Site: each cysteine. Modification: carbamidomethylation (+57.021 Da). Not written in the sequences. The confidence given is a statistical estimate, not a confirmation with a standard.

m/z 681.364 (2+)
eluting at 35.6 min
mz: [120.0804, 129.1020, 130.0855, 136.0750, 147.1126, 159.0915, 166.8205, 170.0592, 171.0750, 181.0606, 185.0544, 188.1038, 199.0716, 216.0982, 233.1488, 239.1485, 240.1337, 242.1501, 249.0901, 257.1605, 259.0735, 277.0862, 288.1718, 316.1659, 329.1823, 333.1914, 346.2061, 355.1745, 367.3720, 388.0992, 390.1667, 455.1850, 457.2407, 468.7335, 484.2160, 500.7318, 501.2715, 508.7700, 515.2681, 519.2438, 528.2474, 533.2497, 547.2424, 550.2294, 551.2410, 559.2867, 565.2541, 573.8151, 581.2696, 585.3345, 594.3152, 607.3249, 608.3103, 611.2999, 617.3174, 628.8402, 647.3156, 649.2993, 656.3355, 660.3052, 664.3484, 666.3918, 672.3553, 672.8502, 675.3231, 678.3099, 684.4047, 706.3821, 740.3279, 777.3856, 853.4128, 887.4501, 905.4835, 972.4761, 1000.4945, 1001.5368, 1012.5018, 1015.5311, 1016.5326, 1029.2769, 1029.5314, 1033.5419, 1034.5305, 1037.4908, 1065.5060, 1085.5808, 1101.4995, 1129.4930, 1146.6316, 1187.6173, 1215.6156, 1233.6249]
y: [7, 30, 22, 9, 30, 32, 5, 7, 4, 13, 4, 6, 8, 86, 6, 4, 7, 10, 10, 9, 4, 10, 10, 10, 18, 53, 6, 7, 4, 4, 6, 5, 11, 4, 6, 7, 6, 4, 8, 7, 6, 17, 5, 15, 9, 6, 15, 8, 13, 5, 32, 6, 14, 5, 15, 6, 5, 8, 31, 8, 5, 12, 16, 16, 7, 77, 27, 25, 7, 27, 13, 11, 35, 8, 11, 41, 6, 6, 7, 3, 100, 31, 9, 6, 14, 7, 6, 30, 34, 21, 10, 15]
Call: SQLQKVPPEWK with a sodium ion in place of a proton (+21.982 Da); the site is not settled (0.90)
Protein's organism: Homo sapiens; Neutral mass: 1360.713 Da
Matched peaks: 129.1020 [y1-H2O]; 130.0855 [y1-NH3]; 147.1126 [y1]; 159.0915 [immonium W]; 188.1038 [a2]; 199.0716 [b2-NH3]; 216.0982 [b2]; 242.1501 [internal-QL]; 257.1605 [internal-QK]; 316.1659 [y2-NH3]; 329.1823 [b3]; 333.1914 [y2]; 457.2407 [b4]; 484.2160 [y3]; 515.2681 [b9 2+]; 573.8151 [y9 2+]; 581.2696 [y4]; 585.3345 [b5]; 608.3103 [b10 2+]; 628.8402 [y10-H2O 2+]; 660.3052 [y5-H2O]; 666.3918 [b6-H2O]; 672.3553 [precursor-H2O 2+]; 672.8502 [precursor-NH3 2+]; 684.4047 [b6]; 777.3856 [y6]; 905.4835 [y7]; 1001.5368 [a9]; 1012.5018 [b9-NH3]; 1015.5311 [y8-H2O]; 1016.5326 [y8-H2O iso1]; 1029.5314 [b9]; 1033.5419 [y8]; 1146.6316 [y9]; 1187.6173 [a10]; 1215.6156 [b10]

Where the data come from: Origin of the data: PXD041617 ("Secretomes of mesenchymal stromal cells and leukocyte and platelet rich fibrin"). Organism: Homo sapiens. Cleavage enzyme: trypsin. The peptide ions were fragmented by HCD; the mass spectrometer was LTQ Orbitrap Elite.